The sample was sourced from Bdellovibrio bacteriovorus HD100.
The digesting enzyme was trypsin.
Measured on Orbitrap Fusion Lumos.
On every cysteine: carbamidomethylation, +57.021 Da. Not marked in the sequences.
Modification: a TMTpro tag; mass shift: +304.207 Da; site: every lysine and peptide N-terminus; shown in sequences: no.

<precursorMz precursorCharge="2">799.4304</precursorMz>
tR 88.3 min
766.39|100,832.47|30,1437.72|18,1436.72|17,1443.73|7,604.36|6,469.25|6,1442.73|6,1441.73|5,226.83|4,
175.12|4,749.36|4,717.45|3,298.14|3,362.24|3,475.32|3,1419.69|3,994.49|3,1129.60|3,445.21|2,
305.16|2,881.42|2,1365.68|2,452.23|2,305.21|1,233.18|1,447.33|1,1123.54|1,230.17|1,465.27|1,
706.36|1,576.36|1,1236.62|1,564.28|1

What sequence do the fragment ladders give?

The precursor ion (m/z 799.4304, charge 2+) has a neutral mass of 1596.846 Da.

Stepping through the y ions from the C-terminus, beginning from water plus a proton (19.018):
y1 175.12: +156.10 = R
y3 469.25: +294.13 = maybe F + F
y(n) 766.39: +297.14 = an open gap
y(n) 881.42: +115.03 = D
y(n) 994.49: +113.07 = L/I
y(n) 1123.54: +129.05 = E
y(n) 1236.62: +113.08 = L/I
From: last y ion; to: whole peptide (MH+); difference: 361.23 = G with the terminal +304.21

The b-ion series, read from the N-terminus, with a start of 1.007 (one proton):
b1 362.24: +361.23 = G with the terminal +304.21
b2 475.32: +113.08 = L/I
b3 604.36: +129.04 = E
b4 717.45: +113.09 = L/I
b5 832.47: +115.02 = D
b(n) 1129.60: +297.13 = an open gap
Subtract the last b ion from the whole peptide (MH+, less water): 450.24 = an open gap

Reading, N- to C-terminus: GLELD<297.13><294.13>R (unresolved stretches are given as masses). L stands for leucine or isoleucine, which have the same mass.

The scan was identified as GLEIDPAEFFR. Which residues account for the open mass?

Gap 297.13 -> PAE (297.132)
Gap 294.13 -> FF (294.137)
Total: 1596.847 Da calculated, 1596.846 Da from the precursor.

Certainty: 0.99
Fragment assignments: [(175.12, "y1"), (298.14, "int PAE"), (305.16, "y2-NH3"), (305.21, "intact tag"), (362.24, "b1"), (445.21, "int PAEF"), (447.33, "a2"), (452.23, "y3-NH3"), (469.25, "y3"), (475.32, "b2"), (576.36, "a3"), (604.36, "b3"), (717.45, "b4"), (749.36, "y6-NH3"), (766.39, "y6"), (832.47, "b5"), (881.42, "y7"), (994.49, "y8"), (1123.54, "y9"), (1129.60, "b8"), (1236.62, "y10")]